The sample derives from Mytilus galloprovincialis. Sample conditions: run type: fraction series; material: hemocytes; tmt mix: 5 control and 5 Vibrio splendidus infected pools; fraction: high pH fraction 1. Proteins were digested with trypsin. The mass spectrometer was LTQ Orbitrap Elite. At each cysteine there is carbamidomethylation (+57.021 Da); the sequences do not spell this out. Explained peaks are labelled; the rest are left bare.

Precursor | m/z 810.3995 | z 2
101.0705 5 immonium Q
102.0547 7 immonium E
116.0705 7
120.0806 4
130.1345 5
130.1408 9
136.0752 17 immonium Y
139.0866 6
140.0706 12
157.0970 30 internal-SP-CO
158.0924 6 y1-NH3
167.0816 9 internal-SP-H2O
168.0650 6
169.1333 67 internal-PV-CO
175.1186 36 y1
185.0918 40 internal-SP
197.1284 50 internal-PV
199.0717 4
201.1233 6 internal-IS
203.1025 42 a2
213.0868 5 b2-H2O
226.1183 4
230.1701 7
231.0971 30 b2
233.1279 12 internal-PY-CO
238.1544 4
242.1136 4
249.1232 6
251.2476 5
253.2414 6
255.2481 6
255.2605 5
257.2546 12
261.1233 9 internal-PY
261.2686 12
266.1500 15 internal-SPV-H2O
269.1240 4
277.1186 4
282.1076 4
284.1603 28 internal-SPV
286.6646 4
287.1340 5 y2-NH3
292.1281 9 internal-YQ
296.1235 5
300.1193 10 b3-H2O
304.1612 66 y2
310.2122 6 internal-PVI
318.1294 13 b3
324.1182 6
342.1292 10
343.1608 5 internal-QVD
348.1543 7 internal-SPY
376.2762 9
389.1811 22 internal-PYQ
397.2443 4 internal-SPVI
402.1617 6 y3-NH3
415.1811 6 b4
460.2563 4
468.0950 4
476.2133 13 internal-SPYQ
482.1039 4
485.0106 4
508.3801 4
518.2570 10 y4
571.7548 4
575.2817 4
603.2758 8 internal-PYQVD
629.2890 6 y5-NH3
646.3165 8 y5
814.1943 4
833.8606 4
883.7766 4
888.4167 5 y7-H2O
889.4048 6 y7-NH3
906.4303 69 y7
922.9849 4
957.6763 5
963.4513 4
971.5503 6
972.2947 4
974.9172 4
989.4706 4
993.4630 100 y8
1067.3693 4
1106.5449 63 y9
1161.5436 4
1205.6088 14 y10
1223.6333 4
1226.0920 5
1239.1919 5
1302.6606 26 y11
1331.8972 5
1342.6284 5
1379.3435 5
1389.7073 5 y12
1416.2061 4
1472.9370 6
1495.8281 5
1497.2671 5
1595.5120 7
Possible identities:
1. TESPVISPYQVDER (confidence 99%)
Modified residues: none | Elemental formula: C70H110N18O26 | Error: +0.4 ppm